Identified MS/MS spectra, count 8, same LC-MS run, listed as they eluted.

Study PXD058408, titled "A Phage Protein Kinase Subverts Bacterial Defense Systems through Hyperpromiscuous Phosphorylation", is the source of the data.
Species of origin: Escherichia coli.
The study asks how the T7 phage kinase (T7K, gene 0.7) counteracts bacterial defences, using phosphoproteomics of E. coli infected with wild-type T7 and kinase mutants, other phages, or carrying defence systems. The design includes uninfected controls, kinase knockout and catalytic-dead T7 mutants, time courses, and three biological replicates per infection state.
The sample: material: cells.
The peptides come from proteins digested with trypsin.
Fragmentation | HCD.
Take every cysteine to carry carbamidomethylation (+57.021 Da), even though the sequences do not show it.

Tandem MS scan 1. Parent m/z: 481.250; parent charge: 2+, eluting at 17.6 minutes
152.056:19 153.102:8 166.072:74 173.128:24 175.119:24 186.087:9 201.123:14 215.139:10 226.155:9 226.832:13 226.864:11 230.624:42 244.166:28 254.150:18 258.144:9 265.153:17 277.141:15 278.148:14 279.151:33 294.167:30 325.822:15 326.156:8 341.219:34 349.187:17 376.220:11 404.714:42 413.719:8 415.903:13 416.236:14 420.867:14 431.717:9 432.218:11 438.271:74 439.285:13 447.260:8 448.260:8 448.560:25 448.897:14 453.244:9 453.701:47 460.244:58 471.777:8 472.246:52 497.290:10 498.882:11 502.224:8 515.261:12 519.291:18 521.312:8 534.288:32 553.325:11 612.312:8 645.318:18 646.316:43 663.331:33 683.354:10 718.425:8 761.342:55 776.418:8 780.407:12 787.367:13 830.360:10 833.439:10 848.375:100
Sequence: QGIESATQK 0.99
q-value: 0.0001; Protein: Nucleotide-binding protein YajQ (yajQ, P0A8E9)
What each peak is: 186.087 is b2, 258.144 is y2-NH3, 376.220 is y3, 447.260 is y4, 472.246 is precursor-H2O^2, 534.288 is y5, 645.318 is y6-H2O, 663.331 is y6, 776.418 is y7, 833.439 is y8

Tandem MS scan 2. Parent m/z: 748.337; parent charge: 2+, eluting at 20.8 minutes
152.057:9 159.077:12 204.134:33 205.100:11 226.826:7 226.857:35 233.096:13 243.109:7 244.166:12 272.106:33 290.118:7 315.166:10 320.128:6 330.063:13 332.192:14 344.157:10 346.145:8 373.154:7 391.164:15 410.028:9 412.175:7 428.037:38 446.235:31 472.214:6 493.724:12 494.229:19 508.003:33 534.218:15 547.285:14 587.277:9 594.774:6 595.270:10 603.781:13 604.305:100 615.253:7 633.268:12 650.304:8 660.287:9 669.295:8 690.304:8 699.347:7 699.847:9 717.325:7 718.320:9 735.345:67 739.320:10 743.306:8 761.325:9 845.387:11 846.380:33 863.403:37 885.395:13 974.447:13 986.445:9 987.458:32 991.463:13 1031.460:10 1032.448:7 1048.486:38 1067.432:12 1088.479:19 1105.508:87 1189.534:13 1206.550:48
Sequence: ASMTGGQQMGTNQGK 0.99
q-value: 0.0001
What each peak is: 159.077 is b2, 204.134 is y2, 205.100 is internal-MT-CO, 233.096 is internal-MT, 243.109 is internal-NQ, 272.106 is b3-H2O, 290.118 is b3, 315.166 is y3-NH3, 320.128 is internal-SMT, 332.192 is y3, 344.157 is internal-TNQ, 373.154 is b4-H2O, 391.164 is b4, 446.235 is y4, 547.285 is y5, 587.277 is y6-NH3, 594.774 is y12-H2O^2, 595.270 is y12-NH3^2, 603.781 is y12^2, 604.305 is y6, 615.253 is b7-H2O, 633.268 is b7, 669.295 is y13^2, 718.320 is y7-NH3, 735.345 is y7, 761.325 is b8, 845.387 is y8-H2O, 846.380 is y8-NH3, 863.403 is y8, 991.463 is y9, 1031.460 is y10-NH3, 1048.486 is y10, 1088.479 is y11-NH3, 1105.508 is y11, 1189.534 is y12-NH3, 1206.550 is y12

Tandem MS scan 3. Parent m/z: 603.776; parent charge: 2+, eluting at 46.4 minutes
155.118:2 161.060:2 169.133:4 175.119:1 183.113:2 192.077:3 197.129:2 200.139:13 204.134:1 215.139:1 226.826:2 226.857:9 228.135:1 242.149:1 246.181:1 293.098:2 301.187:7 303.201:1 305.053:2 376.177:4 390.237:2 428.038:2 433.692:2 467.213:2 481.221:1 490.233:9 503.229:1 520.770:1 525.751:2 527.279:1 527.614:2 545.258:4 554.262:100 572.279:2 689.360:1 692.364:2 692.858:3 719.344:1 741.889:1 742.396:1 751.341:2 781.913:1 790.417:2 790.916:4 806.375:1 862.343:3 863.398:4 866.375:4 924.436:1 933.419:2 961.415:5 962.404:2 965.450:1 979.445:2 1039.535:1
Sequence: DDIGSFPNGER 0.99
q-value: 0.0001; Protein: Protease 7 (ompT, P58603)
What each peak is: 175.119 is y1, 554.262 is y5-H2O, 572.279 is y5, 719.344 is y6, 806.375 is y7, 863.398 is y8

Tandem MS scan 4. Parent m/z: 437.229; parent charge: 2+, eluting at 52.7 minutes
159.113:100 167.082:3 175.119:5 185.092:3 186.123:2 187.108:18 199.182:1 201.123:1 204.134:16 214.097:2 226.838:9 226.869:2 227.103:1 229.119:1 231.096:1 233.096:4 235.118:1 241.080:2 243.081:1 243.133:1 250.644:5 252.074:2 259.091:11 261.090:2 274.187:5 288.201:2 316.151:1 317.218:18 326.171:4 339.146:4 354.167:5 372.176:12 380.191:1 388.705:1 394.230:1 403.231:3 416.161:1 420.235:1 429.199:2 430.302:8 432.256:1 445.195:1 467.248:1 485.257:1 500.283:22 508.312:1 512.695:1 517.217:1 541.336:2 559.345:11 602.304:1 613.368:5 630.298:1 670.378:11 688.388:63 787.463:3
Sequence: EMLPEVR 0.90
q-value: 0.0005; Protein: Glycerol kinase (glpK, P0A6F4)
What each peak is: 175.119 is y1, 233.096 is a2, 243.081 is b2-H2O, 250.644 is y4^2, 261.090 is b2, 274.187 is y2, 403.231 is y3, 500.283 is y4, 613.368 is y5
Apparently also in the isolation window: SVEEILGK/2 at m/z 437.75, with 187.108 is b2, 204.134 is y2, 316.151 is b3, 317.218 is y3, 430.302 is y4, 445.195 is b4, 559.345 is y5, 688.388 is y6

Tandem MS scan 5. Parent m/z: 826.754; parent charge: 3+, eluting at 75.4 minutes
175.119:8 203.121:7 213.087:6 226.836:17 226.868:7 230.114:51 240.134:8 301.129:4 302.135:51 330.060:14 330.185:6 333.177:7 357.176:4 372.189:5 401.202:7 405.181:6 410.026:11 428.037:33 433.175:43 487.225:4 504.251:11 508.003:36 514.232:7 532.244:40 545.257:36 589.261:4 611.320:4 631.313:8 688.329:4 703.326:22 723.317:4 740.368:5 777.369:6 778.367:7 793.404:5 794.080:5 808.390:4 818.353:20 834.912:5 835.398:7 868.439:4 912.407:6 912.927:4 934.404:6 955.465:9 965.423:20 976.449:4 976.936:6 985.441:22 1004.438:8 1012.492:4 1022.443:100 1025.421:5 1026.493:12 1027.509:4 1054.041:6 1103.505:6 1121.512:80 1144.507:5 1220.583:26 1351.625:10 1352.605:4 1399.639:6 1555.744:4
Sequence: EKNPDLIIGVGGCVASQEGEHIR 0.90
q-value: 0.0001; Protein: tRNA-2-methylthio-N(6)-dimethylallyladenosine synthase (miaB, P0AEI3)
What each peak is: 175.119 is y1, 240.134 is b2-H2O, 372.189 is b3, 611.320 is y5, 740.368 is y6, 778.367 is y15^2, 793.404 is b7-NH3, 834.912 is y16^2, 868.439 is y7, 955.465 is y8, 1026.493 is y9, 1027.509 is b20^2, 1054.041 is y20^2, 1399.639 is y13, 1555.744 is y15
Apparently also in the isolation window: SDVMVVGFDGTPDGEK/2 at m/z 826.88, with 302.135 is b3, 333.177 is y3, 433.175 is b4, 532.244 is b5, 545.257 is y5, 631.313 is b6, 703.326 is y7, 818.353 is y8, 835.398 is b8, 965.423 is y9, 1022.443 is y10, 1121.512 is y11, 1220.583 is y12, 1351.625 is y13

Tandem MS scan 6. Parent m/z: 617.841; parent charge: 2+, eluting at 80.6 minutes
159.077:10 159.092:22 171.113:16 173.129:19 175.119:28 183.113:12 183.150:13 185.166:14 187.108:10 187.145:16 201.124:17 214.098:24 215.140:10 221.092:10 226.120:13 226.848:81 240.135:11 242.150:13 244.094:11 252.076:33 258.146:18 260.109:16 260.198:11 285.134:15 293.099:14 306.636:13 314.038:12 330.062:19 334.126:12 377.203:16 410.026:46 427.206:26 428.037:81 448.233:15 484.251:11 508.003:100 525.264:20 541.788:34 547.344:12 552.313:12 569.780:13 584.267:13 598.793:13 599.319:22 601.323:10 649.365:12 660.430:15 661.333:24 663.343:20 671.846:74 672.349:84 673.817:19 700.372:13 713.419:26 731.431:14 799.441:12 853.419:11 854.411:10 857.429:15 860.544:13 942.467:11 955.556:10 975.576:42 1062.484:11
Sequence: MQDSILTTVVK 0.90
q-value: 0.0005; Protein: Thioredoxin/glutathione peroxidase BtuE (btuE, P06610)
What each peak is: 260.109 is b2, 547.344 is y5, 552.313 is y10^2, 660.430 is y6, 860.544 is y8, 975.576 is y9

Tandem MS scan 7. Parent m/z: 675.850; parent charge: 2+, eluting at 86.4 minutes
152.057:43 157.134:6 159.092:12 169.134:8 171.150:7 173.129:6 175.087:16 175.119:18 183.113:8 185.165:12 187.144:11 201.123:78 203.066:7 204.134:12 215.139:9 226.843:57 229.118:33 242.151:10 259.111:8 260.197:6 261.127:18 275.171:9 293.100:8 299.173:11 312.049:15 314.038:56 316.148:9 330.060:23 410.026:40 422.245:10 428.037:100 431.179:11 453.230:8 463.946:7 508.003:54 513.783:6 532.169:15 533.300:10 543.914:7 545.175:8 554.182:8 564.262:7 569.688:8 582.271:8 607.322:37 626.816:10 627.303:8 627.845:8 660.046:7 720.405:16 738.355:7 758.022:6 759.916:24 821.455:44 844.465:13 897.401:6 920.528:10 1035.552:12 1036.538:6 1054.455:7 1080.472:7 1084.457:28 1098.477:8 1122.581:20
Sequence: DLSDVTLGQFAGK 0.99
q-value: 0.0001; Protein: Thiol peroxidase (tpx, P0A864)
What each peak is: 201.123 is a2, 204.134 is y2, 229.118 is b2, 275.171 is y3, 299.173 is internal-LGQ, 316.148 is b3, 422.245 is y4, 431.179 is b4, 607.322 is y6, 720.405 is y7, 821.455 is y8, 920.528 is y9, 1035.552 is y10, 1122.581 is y11

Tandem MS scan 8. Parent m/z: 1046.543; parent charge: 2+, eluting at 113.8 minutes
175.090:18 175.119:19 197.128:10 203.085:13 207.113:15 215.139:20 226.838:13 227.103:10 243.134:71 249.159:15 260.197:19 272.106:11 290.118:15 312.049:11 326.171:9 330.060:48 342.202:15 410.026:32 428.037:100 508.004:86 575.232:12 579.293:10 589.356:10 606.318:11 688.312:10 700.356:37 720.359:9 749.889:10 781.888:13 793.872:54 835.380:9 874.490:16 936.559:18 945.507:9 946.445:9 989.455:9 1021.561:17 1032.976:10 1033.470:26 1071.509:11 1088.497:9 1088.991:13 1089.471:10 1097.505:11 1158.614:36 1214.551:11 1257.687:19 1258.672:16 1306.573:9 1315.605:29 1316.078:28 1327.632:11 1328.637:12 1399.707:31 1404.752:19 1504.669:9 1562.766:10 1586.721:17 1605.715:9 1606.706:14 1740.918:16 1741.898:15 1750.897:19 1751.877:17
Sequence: IEVPEVLRPYMNGLEYIG 0.90
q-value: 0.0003; Protein: Serine--tRNA ligase (serS, P0A8L3)
What each peak is: 215.139 is a2, 243.134 is b2, 342.202 is b3, 749.889 is b13^2, 936.559 is b8, 1740.918 is b15, 1750.897 is y15